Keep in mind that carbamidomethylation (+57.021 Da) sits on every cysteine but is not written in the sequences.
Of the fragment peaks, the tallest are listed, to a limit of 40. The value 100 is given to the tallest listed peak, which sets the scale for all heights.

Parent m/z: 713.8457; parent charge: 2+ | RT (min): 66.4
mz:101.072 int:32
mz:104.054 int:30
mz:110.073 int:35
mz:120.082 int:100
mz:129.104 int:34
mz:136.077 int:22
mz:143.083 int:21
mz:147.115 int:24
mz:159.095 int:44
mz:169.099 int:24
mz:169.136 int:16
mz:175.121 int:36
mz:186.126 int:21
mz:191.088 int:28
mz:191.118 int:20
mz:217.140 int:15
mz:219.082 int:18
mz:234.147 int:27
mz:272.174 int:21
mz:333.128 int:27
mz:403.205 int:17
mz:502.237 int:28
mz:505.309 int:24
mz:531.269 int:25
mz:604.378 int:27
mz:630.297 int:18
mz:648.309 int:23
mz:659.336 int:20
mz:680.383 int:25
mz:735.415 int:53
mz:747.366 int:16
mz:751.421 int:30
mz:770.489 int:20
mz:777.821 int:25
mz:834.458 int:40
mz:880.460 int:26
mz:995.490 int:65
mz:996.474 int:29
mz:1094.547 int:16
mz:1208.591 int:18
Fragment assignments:
120.082 → Imm-F
995.490 → y9+
175.121 → y1+
751.421 → y7+
104.054 → Imm-M
191.088 → a2+
333.128 → b3+
880.460 → y8+
680.383 → y6+
1208.591 → y11+
219.082 → b2+
1094.547 → y10+
ID: SMNVDEAFSSLAR
Est. probability: 0.99
Modifications: none
Elemental formula: C59H95N17O22S
Calculated monoisotopic mass: 1425.6558 Da
Share of listed intensity explained: 37%
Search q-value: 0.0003
From protein: Ras-related protein Rab-13 (RAB13, P51153)
Protein's organism: Homo sapiens
Observed mass: 1425.677 Da
Peptide ends: one end was not made by the enzyme
Stretches of unproven order: S1-M2, F8-A12

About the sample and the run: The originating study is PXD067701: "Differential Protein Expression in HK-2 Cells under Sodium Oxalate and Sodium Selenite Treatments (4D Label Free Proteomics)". organism=Homo sapiens. Sample conditions: strain: HK-2; material: cells. Proteins were cut into peptides with trypsin. Instrument: Q Exactive; fragmentation: HCD.